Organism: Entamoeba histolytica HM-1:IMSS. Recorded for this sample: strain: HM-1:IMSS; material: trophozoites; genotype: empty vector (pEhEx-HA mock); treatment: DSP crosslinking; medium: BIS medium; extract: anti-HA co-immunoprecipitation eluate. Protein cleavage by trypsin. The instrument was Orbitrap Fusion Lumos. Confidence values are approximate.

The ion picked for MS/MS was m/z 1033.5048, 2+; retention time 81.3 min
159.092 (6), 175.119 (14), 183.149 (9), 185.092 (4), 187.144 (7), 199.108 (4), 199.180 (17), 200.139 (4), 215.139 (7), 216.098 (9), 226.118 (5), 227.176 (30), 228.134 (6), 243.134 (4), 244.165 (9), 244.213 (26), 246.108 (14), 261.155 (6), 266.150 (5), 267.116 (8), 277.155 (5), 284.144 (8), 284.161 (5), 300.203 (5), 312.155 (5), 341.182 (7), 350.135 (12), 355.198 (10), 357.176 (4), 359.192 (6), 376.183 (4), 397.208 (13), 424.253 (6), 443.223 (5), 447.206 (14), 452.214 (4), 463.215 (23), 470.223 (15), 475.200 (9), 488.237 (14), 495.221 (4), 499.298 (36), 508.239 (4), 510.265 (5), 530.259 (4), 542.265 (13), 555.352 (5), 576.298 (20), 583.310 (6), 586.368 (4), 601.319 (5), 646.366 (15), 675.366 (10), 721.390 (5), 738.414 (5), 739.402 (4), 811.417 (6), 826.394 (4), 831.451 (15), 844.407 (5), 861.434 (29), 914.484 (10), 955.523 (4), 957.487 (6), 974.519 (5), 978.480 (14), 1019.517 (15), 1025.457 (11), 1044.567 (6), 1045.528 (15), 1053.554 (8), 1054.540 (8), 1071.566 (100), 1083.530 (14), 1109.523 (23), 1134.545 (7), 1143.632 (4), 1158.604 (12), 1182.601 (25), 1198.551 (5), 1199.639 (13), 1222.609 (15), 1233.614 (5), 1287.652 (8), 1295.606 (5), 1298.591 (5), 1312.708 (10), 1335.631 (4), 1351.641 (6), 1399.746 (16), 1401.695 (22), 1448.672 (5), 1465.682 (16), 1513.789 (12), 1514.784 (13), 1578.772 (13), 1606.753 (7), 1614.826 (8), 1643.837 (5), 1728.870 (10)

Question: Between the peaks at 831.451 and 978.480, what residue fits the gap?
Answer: A difference of 147.029 is observed; it matches methionine (M) with oxidation, residue mass 147.035.

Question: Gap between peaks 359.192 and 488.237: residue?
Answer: Measured gap 129.045 versus residue mass 129.043: a match to glutamate (E).

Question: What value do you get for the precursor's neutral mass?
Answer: 2064.995 Da, obtained as 2 × (m/z − 1.00728).

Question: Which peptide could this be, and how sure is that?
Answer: SGTLEINELMM[Oxidation]GQFPGGIR - confident, 98%

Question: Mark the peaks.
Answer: 175.119 -> y1, 499.298 -> y5, 646.366 -> y6, 831.451 -> y8, 978.480 -> y9, 1109.523 -> y10, 1222.609 -> y11, 1351.641 -> y12, 1465.682 -> y13, 1578.772 -> y14, 246.108 -> b3, 359.192 -> b4, 488.237 -> b5, 601.319 -> b6, 844.407 -> b8, 957.487 -> b9, 914.484 -> y9-CH4SO, 1045.528 -> y10-CH4SO, 1158.604 -> y11-CH4SO, 1287.652 -> y12-CH4SO, 1401.695 -> y13-CH4SO, 1448.672 -> y13-NH3, 1514.784 -> y14-CH4SO, 341.182 -> b4-H2O, 470.223 -> b5-H2O, 583.310 -> b6-H2O, 826.394 -> b8-H2O, 228.134 -> internal-GGI, 357.176 -> internal-EIN

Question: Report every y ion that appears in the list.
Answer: y1, y5, y6, y8, y9, y10, y11, y12, y13 and y14.